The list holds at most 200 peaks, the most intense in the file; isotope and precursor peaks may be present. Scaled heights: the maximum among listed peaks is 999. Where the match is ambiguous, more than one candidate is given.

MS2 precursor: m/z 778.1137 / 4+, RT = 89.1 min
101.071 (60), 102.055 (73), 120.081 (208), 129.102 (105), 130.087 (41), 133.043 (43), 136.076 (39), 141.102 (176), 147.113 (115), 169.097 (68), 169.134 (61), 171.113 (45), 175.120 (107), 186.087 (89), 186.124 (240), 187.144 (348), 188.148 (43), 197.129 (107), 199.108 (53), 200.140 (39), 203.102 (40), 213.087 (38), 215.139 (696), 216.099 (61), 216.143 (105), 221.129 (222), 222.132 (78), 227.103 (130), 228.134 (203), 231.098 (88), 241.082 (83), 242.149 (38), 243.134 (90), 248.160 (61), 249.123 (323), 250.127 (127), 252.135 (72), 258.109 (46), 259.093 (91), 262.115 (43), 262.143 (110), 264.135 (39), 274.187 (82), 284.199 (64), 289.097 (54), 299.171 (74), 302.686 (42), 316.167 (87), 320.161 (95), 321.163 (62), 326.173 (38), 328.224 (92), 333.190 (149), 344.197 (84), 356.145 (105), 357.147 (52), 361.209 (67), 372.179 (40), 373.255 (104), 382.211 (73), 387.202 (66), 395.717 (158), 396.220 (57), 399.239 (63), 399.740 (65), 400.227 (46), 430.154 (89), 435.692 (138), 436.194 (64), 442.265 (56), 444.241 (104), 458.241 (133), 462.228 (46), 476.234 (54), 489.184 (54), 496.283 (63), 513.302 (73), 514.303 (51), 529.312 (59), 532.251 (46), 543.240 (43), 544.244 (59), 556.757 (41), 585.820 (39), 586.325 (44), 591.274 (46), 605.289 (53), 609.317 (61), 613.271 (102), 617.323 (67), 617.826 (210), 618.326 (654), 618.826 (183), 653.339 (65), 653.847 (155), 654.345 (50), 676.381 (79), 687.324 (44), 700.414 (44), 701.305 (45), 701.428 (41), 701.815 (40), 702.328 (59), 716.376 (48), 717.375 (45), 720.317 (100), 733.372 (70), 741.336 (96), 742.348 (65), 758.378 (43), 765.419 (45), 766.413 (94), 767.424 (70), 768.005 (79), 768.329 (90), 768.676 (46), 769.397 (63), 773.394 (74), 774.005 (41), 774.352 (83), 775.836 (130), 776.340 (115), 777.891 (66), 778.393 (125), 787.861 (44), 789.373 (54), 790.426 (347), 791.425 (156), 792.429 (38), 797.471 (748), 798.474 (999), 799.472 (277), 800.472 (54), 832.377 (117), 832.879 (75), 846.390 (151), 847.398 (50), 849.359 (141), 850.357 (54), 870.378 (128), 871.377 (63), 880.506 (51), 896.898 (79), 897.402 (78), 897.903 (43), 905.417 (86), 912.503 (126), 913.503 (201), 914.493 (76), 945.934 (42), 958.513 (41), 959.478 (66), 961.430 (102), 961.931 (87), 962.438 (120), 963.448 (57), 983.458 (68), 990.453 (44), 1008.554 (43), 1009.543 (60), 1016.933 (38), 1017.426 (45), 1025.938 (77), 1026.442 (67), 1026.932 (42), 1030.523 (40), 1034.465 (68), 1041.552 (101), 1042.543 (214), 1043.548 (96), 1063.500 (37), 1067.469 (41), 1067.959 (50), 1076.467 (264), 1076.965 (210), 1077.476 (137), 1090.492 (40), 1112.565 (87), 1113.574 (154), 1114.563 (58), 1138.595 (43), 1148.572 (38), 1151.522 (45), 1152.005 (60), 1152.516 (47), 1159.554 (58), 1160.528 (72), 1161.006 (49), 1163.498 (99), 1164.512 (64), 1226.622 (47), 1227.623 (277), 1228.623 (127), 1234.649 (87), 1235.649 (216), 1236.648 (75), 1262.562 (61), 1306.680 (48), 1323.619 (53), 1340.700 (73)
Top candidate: (+57.02)-KFPVFNPATEEELC(+57.02)QVEEGDKEDVDK
Certainty: fairly high
Mods: carbamidomethylation on the N-terminus and carbamidomethylation on C14 | Formula: C134H205N33O50S | Calculated mass: 3108.4234 Da | Error: +0.7 ppm | Share of listed intensity explained: 29% | Backbone bonds with an ion: 21 of 25 | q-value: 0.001 | Protein match: Aldehyde dehydrogenase 1A1 (ALDH1A1, P00352) | Protein's organism: Homo sapiens | Observed mass: 3108.426 Da | Stretches of unproven order: P3-V4, C14-Q15, G19-D20, K21-E22
Marked peaks:
790.426  b(6)
1076.467  y(18)++
186.124  b(1)
1042.543  b(9)-NH3
1076.965  y(18)++ iso1
120.081  F immonium
395.717  b(6)++
791.425  b(6) iso1
333.190  b(2)
1077.476  y(18)++ iso2
458.241  internal PVFN
775.836  y(13)++
962.438  y(16)++ iso2
832.377  y(14)++
776.340  y(13)++ iso1
147.113  y(1)
262.143  y(2)
129.102  y(1)-H2O
444.241  b(7)++
961.430  y(16)++
1041.552  b(9)-H2O
1163.498  y(10)
1043.548  b(9)-NH3 iso1
961.931  y(16)++ iso1
316.167  b(2)-NH3
905.417  y(8)
344.197  internal FPV
896.898  y(15)++
676.381  b(5)
897.402  y(15)++ iso1
1025.938  y(17)++
832.879  y(14)++ iso1
773.394  b(6)-NH3
102.055  E immonium
1160.528  y(20)++
733.372  y(6)
1034.465  y(9)
1026.442  y(17)++ iso1
361.209  y(3)
387.202  b(6)-NH3++
1262.562  y(11)
1152.005  y(20)-NH3++
101.071  Q immonium
529.312  b(4)
396.220  b(6)++ iso1
489.184  internal TEEE
476.234  y(4)
1152.516  y(20)-NH3++ iso1
1151.522  y(20)-H2O++
1017.426  y(17)-H2O++ iso1
897.903  y(15)++ iso2
133.043  C(cam) immonium
1067.469  y(18)-H2O++
130.087  y(1)-NH3
774.005  y(20)+++
958.513  b(8)
372.179  internal EEL
1016.933  y(17)-H2O++
792.429  b(6) iso2

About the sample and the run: The study's record names Homo sapiens and Mus musculus. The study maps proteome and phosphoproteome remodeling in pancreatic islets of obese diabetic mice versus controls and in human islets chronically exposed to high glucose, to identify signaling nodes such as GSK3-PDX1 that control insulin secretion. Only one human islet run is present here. Experimental condition: material: pancreatic islets. Digestion was done with trypsin. Acquired on Q Exactive with HCD.